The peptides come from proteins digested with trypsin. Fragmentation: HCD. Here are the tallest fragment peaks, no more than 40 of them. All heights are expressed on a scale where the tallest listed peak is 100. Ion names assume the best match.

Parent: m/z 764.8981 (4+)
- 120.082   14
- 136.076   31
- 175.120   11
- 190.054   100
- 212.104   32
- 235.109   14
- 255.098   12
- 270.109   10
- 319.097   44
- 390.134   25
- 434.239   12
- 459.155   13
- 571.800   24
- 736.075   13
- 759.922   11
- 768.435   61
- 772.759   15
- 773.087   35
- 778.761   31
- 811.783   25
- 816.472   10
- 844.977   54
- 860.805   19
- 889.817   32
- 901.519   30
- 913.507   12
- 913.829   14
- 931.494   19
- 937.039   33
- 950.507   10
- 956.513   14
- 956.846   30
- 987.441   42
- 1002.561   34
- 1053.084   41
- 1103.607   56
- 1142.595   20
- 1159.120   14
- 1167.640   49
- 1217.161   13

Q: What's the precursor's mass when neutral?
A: From (m/z − 1.00728) × 4 we get 3055.563 Da.

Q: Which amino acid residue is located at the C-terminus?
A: R, arginine.

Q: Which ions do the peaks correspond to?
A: 190.054 b1, 1103.607 y21^2, 844.977 y16^2, 1167.640 y22^2, 319.097 b2, 1053.084 y20^2, 1002.561 y19^2, 937.039 y18^2, 889.817 y25^3, 778.761 y22^3, 901.519 y17^2, 956.846 y27^3+i, 811.783 y23^3, 390.134 b3, 860.805 y24^3, 956.513 y27^3, 235.109 int(SF), 120.082 imm(F), 1159.120 y22-NH3^2, 736.075 y21^3, 459.155 b4-H2O, 1217.161 y23^2, 255.098 b2-CH4SO, 759.922 y14^2, 175.120 y1, 816.472 y15^2

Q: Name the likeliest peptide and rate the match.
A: [Acetyl]-M[Oxidation]EASFVQTTMALGLSSKKASSRNVAVER
Certainty: 99%

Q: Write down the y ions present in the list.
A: y1, y14, y15, y16, y17, y18, y19, y20, y21, y22, y23, y24, y25 and y27.

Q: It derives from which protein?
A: RUN domain-containing protein 3A (RUNDC3A, Q59EK9), residues 1 to 28.

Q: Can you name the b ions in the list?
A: b1, b2 and b3.

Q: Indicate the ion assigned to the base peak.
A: The peak at m/z 190.054 comes from b1, that is, the first residue (M), charge 1+.